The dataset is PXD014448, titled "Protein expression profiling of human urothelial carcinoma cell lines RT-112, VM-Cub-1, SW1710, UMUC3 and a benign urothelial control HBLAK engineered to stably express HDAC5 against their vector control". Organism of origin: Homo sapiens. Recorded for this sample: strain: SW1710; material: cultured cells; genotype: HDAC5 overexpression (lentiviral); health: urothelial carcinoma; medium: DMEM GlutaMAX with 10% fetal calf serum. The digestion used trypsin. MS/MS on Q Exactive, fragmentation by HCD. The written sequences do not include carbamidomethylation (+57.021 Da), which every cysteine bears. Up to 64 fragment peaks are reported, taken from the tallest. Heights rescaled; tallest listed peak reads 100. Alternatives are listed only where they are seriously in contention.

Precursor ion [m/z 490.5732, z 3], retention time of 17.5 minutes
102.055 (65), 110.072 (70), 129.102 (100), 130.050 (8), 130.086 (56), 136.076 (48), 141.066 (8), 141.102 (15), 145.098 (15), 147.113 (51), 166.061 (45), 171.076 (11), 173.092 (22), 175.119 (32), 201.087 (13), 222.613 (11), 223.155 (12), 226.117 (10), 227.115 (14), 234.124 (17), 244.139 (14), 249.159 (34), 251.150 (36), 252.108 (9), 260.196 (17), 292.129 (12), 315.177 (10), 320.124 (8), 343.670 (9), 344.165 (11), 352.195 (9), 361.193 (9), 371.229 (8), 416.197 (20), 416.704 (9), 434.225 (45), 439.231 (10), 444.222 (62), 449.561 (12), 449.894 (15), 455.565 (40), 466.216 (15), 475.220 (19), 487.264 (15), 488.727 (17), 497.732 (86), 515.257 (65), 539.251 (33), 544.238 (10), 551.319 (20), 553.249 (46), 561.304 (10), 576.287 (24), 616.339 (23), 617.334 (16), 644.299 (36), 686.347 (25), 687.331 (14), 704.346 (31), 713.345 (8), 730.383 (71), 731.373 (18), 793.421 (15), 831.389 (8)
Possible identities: {"SRAEAESWYRSK": "90%"}
Formula: C63H96N20O21 | Explained intensity: 34% | Bonds covered: 6 of 11 | Precursor neutral mass: 1468.698 Da | Residues the ladder does not order: S1-R2, S7-S11
Peak labels:
129.10,y1-H2O
515.26,b5
102.06,imm(E)
444.22,b4
130.09,y1-NH3
147.11,y1
136.08,imm(Y)
644.30,b6
487.26,a5
244.14,b2
227.12,b2-NH3
222.61,b4^2+
315.18,b3
361.19,y5-H2O^2+